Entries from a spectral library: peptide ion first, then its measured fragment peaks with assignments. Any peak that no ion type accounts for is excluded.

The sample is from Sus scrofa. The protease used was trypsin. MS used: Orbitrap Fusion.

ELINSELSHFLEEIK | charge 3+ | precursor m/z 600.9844
```text
147.112 [1438] <y_1>
201.124 [1243] <int LS>
202.082 [1427] <int NS>
215.139 [5699] <a_2>
243.135 [2013] <b_2>
260.197 [3923] <y_2>
501.774 [1169] <y_8++>
518.284 [1185] <y_4>
558.310 [1419] <y_9++>
614.325 [1255] <y_10-NH3++>
666.349 [4674] <y_11++>
666.849 [4858] <y_11++ isotope>
714.353 [1779] <y_12-H2O++>
714.859 [5874] <y_12-NH3++>
723.369 [8937] <y_12++>
723.870 [10000] <y_12++ isotope>
771.386 [1678] <b_13++>
778.435 [1404] <y_6>
779.911 [2862] <y_13++>
780.416 [4236] <y_13++ isotope>
915.482 [1374] <y_7>
916.484 [1484] <y_7 isotope>
1002.519 [2688] <y_8>
1115.619 [1414] <y_9>
```
Probability correct: 0.99